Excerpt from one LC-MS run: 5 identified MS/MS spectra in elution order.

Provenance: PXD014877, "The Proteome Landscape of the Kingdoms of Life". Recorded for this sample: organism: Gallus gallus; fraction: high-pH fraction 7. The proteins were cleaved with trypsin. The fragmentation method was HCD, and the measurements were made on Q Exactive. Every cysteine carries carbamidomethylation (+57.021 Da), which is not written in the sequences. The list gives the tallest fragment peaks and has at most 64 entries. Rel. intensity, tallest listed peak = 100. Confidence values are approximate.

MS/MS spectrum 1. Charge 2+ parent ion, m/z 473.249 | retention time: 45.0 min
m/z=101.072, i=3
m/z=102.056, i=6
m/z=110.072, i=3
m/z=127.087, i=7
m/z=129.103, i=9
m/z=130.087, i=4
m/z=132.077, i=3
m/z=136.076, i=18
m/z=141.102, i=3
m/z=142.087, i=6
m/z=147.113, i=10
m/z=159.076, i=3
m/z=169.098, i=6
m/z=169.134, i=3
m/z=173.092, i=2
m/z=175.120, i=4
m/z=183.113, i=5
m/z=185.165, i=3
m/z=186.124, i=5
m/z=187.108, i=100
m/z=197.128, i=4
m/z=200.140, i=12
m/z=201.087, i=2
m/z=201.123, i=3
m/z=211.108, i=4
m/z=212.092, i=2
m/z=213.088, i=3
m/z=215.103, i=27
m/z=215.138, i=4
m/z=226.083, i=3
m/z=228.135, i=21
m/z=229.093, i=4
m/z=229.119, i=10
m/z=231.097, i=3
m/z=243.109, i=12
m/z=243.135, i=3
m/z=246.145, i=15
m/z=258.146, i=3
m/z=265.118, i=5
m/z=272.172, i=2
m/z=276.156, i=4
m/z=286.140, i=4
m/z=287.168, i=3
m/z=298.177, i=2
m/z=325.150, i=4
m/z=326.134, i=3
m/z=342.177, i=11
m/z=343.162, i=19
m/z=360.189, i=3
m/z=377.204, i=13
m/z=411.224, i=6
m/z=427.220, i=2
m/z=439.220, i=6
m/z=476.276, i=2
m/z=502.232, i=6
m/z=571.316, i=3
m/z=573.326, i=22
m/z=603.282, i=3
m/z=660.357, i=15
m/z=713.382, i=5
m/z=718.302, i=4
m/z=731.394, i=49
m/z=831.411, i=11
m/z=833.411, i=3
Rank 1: DVASPVTEK
Probability correct: 0.99
Bond coverage: 7 of 8
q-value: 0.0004
Order not shown by the fragments: D1-V2
Peak labels:
m/z=101.072, i=3, id=unknown
m/z=102.056, i=6, id=E immonium
m/z=110.072, i=3, id=unknown
m/z=127.087, i=7, id=unknown
m/z=129.103, i=9, id=y1-H2O
m/z=130.087, i=4, id=y1-NH3
m/z=132.077, i=3, id=unknown
m/z=136.076, i=18, id=unknown
m/z=141.102, i=3, id=unknown
m/z=142.087, i=6, id=unknown
m/z=147.113, i=10, id=y1
m/z=159.076, i=3, id=internal-AS
m/z=169.098, i=6, id=unknown
m/z=169.134, i=3, id=internal-PV-CO
m/z=173.092, i=2, id=unknown
m/z=175.120, i=4, id=unknown
m/z=183.113, i=5, id=internal-VT-H2O
m/z=185.165, i=3, id=unknown
m/z=186.124, i=5, id=unknown
m/z=187.108, i=100, id=a2
m/z=197.128, i=4, id=internal-PV
m/z=200.140, i=12, id=unknown
m/z=201.087, i=2, id=unknown
m/z=201.123, i=3, id=internal-VT
m/z=211.108, i=4, id=unknown
m/z=212.092, i=2, id=unknown
m/z=213.088, i=3, id=internal-TE-H2O
m/z=215.103, i=27, id=b2
m/z=215.138, i=4, id=unknown
m/z=226.083, i=3, id=unknown
m/z=228.135, i=21, id=unknown
m/z=229.093, i=4, id=unknown
m/z=229.119, i=10, id=unknown
m/z=231.097, i=3, id=internal-TE
m/z=243.109, i=12, id=unknown
m/z=243.135, i=3, id=unknown
m/z=246.145, i=15, id=unknown
m/z=258.146, i=3, id=a3
m/z=265.118, i=5, id=unknown
m/z=272.172, i=2, id=unknown
m/z=276.156, i=4, id=y2
m/z=286.140, i=4, id=b3
m/z=287.168, i=3, id=y5++
m/z=298.177, i=2, id=internal-PVT
m/z=325.150, i=4, id=unknown
m/z=326.134, i=3, id=unknown
m/z=342.177, i=11, id=unknown
m/z=343.162, i=19, id=unknown
m/z=360.189, i=3, id=unknown
m/z=377.204, i=13, id=y3
m/z=411.224, i=6, id=unknown
m/z=427.220, i=2, id=internal-PVTE
m/z=439.220, i=6, id=unknown
m/z=476.276, i=2, id=y4
m/z=502.232, i=6, id=unknown
m/z=571.316, i=3, id=unknown
m/z=573.326, i=22, id=y5
m/z=603.282, i=3, id=unknown
m/z=660.357, i=15, id=y6
m/z=713.382, i=5, id=y7-H2O
m/z=718.302, i=4, id=unknown
m/z=731.394, i=49, id=y7
m/z=831.411, i=11, id=unknown
m/z=833.411, i=3, id=unknown

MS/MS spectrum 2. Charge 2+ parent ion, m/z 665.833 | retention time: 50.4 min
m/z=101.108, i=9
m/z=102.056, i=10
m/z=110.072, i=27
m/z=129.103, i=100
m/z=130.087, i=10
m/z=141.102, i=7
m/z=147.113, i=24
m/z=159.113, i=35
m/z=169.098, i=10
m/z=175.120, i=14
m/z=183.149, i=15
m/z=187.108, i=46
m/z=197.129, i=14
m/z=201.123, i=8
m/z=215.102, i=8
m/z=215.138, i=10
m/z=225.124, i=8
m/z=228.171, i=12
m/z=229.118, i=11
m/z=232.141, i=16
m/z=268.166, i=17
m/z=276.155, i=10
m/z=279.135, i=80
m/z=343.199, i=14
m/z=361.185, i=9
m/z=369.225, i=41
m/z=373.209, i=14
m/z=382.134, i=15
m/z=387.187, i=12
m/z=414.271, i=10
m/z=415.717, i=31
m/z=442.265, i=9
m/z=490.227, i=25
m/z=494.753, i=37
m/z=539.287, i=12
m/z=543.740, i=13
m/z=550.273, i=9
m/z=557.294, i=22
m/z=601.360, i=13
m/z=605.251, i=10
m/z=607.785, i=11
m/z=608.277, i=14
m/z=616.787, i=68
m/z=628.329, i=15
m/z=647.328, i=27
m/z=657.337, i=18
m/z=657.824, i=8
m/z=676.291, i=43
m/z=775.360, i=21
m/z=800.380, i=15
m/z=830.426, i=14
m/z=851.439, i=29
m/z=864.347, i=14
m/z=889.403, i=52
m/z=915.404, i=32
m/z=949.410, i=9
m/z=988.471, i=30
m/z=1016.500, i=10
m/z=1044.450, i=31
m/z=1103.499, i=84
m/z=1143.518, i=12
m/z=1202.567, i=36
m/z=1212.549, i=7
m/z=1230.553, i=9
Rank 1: KVDVNVADEEGR
Probability correct: 0.99
Bond coverage: 11 of 11
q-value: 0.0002
Taxon: Gallus gallus
Order not shown by the fragments: none
Peak labels:
m/z=101.108, i=9, id=a1
m/z=102.056, i=10, id=E immonium
m/z=110.072, i=27, id=unknown
m/z=129.103, i=100, id=unknown
m/z=130.087, i=10, id=unknown
m/z=141.102, i=7, id=unknown
m/z=147.113, i=24, id=unknown
m/z=159.113, i=35, id=unknown
m/z=169.098, i=10, id=unknown
m/z=175.120, i=14, id=y1
m/z=183.149, i=15, id=unknown
m/z=187.108, i=46, id=unknown
m/z=197.129, i=14, id=unknown
m/z=201.123, i=8, id=unknown
m/z=215.102, i=8, id=unknown
m/z=215.138, i=10, id=unknown
m/z=225.124, i=8, id=unknown
m/z=228.171, i=12, id=b2
m/z=229.118, i=11, id=unknown
m/z=232.141, i=16, id=y2
m/z=268.166, i=17, id=unknown
m/z=276.155, i=10, id=unknown
m/z=279.135, i=80, id=unknown
m/z=343.199, i=14, id=b3
m/z=361.185, i=9, id=y3
m/z=369.225, i=41, id=unknown
m/z=373.209, i=14, id=unknown
m/z=382.134, i=15, id=unknown
m/z=387.187, i=12, id=unknown
m/z=414.271, i=10, id=a4
m/z=415.717, i=31, id=unknown
m/z=442.265, i=9, id=b4
m/z=490.227, i=25, id=y4
m/z=494.753, i=37, id=unknown
m/z=539.287, i=12, id=b5-NH3
m/z=543.740, i=13, id=y10-NH3++
m/z=550.273, i=9, id=b10++
m/z=557.294, i=22, id=unknown
m/z=601.360, i=13, id=unknown
m/z=605.251, i=10, id=y5
m/z=607.785, i=11, id=unknown
m/z=608.277, i=14, id=unknown
m/z=616.787, i=68, id=unknown
m/z=628.329, i=15, id=unknown
m/z=647.328, i=27, id=unknown
m/z=657.337, i=18, id=unknown
m/z=657.824, i=8, id=unknown
m/z=676.291, i=43, id=y6
m/z=775.360, i=21, id=y7
m/z=800.380, i=15, id=unknown
m/z=830.426, i=14, id=unknown
m/z=851.439, i=29, id=unknown
m/z=864.347, i=14, id=unknown
m/z=889.403, i=52, id=y8
m/z=915.404, i=32, id=unknown
m/z=949.410, i=9, id=unknown
m/z=988.471, i=30, id=y9
m/z=1016.500, i=10, id=unknown
m/z=1044.450, i=31, id=unknown
m/z=1103.499, i=84, id=y10
m/z=1143.518, i=12, id=unknown
m/z=1202.567, i=36, id=y11
m/z=1212.549, i=7, id=unknown
m/z=1230.553, i=9, id=unknown

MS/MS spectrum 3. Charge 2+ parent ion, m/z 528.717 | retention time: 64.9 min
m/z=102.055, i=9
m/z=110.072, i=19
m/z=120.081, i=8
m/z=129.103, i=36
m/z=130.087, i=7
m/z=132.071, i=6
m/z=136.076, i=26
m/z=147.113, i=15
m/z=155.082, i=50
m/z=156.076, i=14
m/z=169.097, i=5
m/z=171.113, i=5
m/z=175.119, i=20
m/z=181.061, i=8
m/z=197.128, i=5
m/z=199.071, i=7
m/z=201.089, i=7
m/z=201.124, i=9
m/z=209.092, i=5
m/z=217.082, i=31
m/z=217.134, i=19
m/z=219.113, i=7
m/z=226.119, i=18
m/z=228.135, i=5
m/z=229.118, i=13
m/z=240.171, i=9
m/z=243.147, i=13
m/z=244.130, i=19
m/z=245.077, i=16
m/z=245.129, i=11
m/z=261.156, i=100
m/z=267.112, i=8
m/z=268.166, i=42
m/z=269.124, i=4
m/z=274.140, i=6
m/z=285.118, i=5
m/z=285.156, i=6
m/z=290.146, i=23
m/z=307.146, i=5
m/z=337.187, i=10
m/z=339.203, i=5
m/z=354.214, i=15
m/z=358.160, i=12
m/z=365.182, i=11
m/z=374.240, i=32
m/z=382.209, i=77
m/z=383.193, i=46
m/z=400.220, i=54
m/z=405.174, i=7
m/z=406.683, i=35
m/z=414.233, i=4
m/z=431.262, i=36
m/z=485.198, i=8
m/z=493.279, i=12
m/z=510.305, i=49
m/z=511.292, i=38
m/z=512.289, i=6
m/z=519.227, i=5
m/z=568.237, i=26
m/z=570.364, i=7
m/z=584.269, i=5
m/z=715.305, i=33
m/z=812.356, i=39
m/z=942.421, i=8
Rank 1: DEPFYDDR
Probability correct: 0.99
Bond coverage: 6 of 7
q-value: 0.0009
Order not shown by the fragments: D1-E2
Peak labels:
m/z=102.055, i=9, id=E immonium
m/z=110.072, i=19, id=unknown
m/z=120.081, i=8, id=F immonium
m/z=129.103, i=36, id=unknown
m/z=130.087, i=7, id=unknown
m/z=132.071, i=6, id=unknown
m/z=136.076, i=26, id=Y immonium
m/z=147.113, i=15, id=unknown
m/z=155.082, i=50, id=unknown
m/z=156.076, i=14, id=unknown
m/z=169.097, i=5, id=unknown
m/z=171.113, i=5, id=unknown
m/z=175.119, i=20, id=y1
m/z=181.061, i=8, id=unknown
m/z=197.128, i=5, id=unknown
m/z=199.071, i=7, id=unknown
m/z=201.089, i=7, id=unknown
m/z=201.124, i=9, id=unknown
m/z=209.092, i=5, id=unknown
m/z=217.082, i=31, id=a2
m/z=217.134, i=19, id=unknown
m/z=219.113, i=7, id=unknown
m/z=226.119, i=18, id=unknown
m/z=228.135, i=5, id=unknown
m/z=229.118, i=13, id=unknown
m/z=240.171, i=9, id=unknown
m/z=243.147, i=13, id=unknown
m/z=244.130, i=19, id=unknown
m/z=245.077, i=16, id=b2
m/z=245.129, i=11, id=unknown
m/z=261.156, i=100, id=unknown
m/z=267.112, i=8, id=unknown
m/z=268.166, i=42, id=unknown
m/z=269.124, i=4, id=unknown
m/z=274.140, i=6, id=unknown
m/z=285.118, i=5, id=unknown
m/z=285.156, i=6, id=unknown
m/z=290.146, i=23, id=y2
m/z=307.146, i=5, id=unknown
m/z=337.187, i=10, id=unknown
m/z=339.203, i=5, id=unknown
m/z=354.214, i=15, id=unknown
m/z=358.160, i=12, id=y5++
m/z=365.182, i=11, id=unknown
m/z=374.240, i=32, id=unknown
m/z=382.209, i=77, id=unknown
m/z=383.193, i=46, id=unknown
m/z=400.220, i=54, id=unknown
m/z=405.174, i=7, id=y3
m/z=406.683, i=35, id=y6++
m/z=414.233, i=4, id=unknown
m/z=431.262, i=36, id=unknown
m/z=485.198, i=8, id=unknown
m/z=493.279, i=12, id=unknown
m/z=510.305, i=49, id=unknown
m/z=511.292, i=38, id=unknown
m/z=512.289, i=6, id=unknown
m/z=519.227, i=5, id=unknown
m/z=568.237, i=26, id=y4
m/z=570.364, i=7, id=unknown
m/z=584.269, i=5, id=unknown
m/z=715.305, i=33, id=y5
m/z=812.356, i=39, id=y6
m/z=942.421, i=8, id=unknown

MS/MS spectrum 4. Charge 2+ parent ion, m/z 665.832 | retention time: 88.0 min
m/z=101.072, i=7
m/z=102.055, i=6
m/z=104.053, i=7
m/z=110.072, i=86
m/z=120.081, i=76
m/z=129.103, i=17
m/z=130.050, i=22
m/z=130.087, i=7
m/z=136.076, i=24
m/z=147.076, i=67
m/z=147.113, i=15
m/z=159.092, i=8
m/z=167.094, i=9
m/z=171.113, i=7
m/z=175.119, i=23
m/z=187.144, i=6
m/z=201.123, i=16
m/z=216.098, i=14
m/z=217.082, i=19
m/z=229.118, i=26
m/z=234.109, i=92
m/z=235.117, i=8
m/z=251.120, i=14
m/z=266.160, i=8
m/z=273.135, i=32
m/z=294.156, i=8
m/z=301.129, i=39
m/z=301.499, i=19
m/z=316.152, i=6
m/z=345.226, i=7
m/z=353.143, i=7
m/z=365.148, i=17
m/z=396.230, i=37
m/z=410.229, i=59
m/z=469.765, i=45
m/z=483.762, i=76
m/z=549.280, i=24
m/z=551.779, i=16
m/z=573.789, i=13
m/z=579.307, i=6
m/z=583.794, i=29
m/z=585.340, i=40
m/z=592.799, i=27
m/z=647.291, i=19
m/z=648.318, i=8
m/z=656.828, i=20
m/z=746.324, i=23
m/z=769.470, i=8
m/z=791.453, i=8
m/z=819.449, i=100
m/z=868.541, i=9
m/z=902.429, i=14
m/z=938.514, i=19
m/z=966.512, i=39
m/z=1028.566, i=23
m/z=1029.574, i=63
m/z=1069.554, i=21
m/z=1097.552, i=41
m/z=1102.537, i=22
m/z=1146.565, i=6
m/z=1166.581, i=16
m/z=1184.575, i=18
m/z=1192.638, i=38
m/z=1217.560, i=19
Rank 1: LDSIRPHFMSQ
Probability correct: 0.99
Bond coverage: 9 of 10
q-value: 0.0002
Taxon: Gallus gallus
Order not shown by the fragments: P6-H7
Peak labels:
m/z=101.072, i=7, id=Q immonium
m/z=102.055, i=6, id=unknown
m/z=104.053, i=7, id=M immonium
m/z=110.072, i=86, id=H immonium
m/z=120.081, i=76, id=F immonium
m/z=129.103, i=17, id=unknown
m/z=130.050, i=22, id=y1-NH3
m/z=130.087, i=7, id=unknown
m/z=136.076, i=24, id=unknown
m/z=147.076, i=67, id=y1
m/z=147.113, i=15, id=unknown
m/z=159.092, i=8, id=unknown
m/z=167.094, i=9, id=unknown
m/z=171.113, i=7, id=unknown
m/z=175.119, i=23, id=unknown
m/z=187.144, i=6, id=unknown
m/z=201.123, i=16, id=a2
m/z=216.098, i=14, id=y2-H2O
m/z=217.082, i=19, id=y2-NH3
m/z=229.118, i=26, id=b2
m/z=234.109, i=92, id=y2
m/z=235.117, i=8, id=internal-PH
m/z=251.120, i=14, id=unknown
m/z=266.160, i=8, id=unknown
m/z=273.135, i=32, id=unknown
m/z=294.156, i=8, id=unknown
m/z=301.129, i=39, id=unknown
m/z=301.499, i=19, id=unknown
m/z=316.152, i=6, id=b3
m/z=345.226, i=7, id=unknown
m/z=353.143, i=7, id=unknown
m/z=365.148, i=17, id=y3
m/z=396.230, i=37, id=unknown
m/z=410.229, i=59, id=b7++
m/z=469.765, i=45, id=unknown
m/z=483.762, i=76, id=b8++
m/z=549.280, i=24, id=b9++
m/z=551.779, i=16, id=y9++
m/z=573.789, i=13, id=unknown
m/z=579.307, i=6, id=unknown
m/z=583.794, i=29, id=b10-H2O++
m/z=585.340, i=40, id=b5
m/z=592.799, i=27, id=b10++
m/z=647.291, i=19, id=unknown
m/z=648.318, i=8, id=unknown
m/z=656.828, i=20, id=precursor-H2O++
m/z=746.324, i=23, id=y6
m/z=769.470, i=8, id=unknown
m/z=791.453, i=8, id=a7
m/z=819.449, i=100, id=b7
m/z=868.541, i=9, id=unknown
m/z=902.429, i=14, id=y7
m/z=938.514, i=19, id=a8
m/z=966.512, i=39, id=b8
m/z=1028.566, i=23, id=unknown
m/z=1029.574, i=63, id=unknown
m/z=1069.554, i=21, id=a9
m/z=1097.552, i=41, id=b9
m/z=1102.537, i=22, id=y9
m/z=1146.565, i=6, id=unknown
m/z=1166.581, i=16, id=b10-H2O
m/z=1184.575, i=18, id=b10
m/z=1192.638, i=38, id=unknown
m/z=1217.560, i=19, id=y10

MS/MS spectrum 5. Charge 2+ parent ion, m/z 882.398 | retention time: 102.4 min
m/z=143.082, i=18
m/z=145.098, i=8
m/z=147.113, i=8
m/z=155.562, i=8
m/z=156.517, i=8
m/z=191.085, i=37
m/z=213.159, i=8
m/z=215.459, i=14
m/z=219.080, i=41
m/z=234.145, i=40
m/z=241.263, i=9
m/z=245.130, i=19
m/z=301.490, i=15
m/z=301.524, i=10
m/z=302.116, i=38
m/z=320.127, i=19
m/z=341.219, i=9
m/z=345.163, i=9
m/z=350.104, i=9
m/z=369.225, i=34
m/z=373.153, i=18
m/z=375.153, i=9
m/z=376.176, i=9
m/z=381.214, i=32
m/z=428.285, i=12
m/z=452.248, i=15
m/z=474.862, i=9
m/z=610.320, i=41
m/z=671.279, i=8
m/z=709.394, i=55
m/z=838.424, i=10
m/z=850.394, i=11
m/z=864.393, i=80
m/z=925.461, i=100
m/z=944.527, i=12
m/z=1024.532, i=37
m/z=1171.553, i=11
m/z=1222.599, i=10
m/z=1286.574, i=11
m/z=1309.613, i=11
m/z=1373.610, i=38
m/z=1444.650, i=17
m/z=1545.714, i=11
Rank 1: SMTASDM[+15.9949]VSEVGTAFSK
Probability correct: 0.99
Bond coverage: 14 of 16
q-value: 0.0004
Taxon: Gallus gallus
Order not shown by the fragments: S1-M2, G12-T13
Peak labels:
m/z=143.082, i=18, id=unknown
m/z=145.098, i=8, id=unknown
m/z=147.113, i=8, id=y1
m/z=155.562, i=8, id=unknown
m/z=156.517, i=8, id=unknown
m/z=191.085, i=37, id=a2
m/z=213.159, i=8, id=unknown
m/z=215.459, i=14, id=unknown
m/z=219.080, i=41, id=b2
m/z=234.145, i=40, id=y2
m/z=241.263, i=9, id=unknown
m/z=245.130, i=19, id=unknown
m/z=301.490, i=15, id=unknown
m/z=301.524, i=10, id=unknown
m/z=302.116, i=38, id=b3-H2O
m/z=320.127, i=19, id=b3
m/z=341.219, i=9, id=unknown
m/z=345.163, i=9, id=unknown
m/z=350.104, i=9, id=unknown
m/z=369.225, i=34, id=unknown
m/z=373.153, i=18, id=b4-H2O
m/z=375.153, i=9, id=internal-TASD
m/z=376.176, i=9, id=unknown
m/z=381.214, i=32, id=y3
m/z=428.285, i=12, id=unknown
m/z=452.248, i=15, id=y4
m/z=474.862, i=9, id=unknown
m/z=610.320, i=41, id=y6
m/z=671.279, i=8, id=unknown
m/z=709.394, i=55, id=y7
m/z=838.424, i=10, id=y8
m/z=850.394, i=11, id=precursor-CH4SO++
m/z=864.393, i=80, id=unknown
m/z=925.461, i=100, id=y9
m/z=944.527, i=12, id=unknown
m/z=1024.532, i=37, id=y10
m/z=1171.553, i=11, id=y11
m/z=1222.599, i=10, id=y12-CH4SO
m/z=1286.574, i=11, id=y12
m/z=1309.613, i=11, id=unknown
m/z=1373.610, i=38, id=y13
m/z=1444.650, i=17, id=y14
m/z=1545.714, i=11, id=y15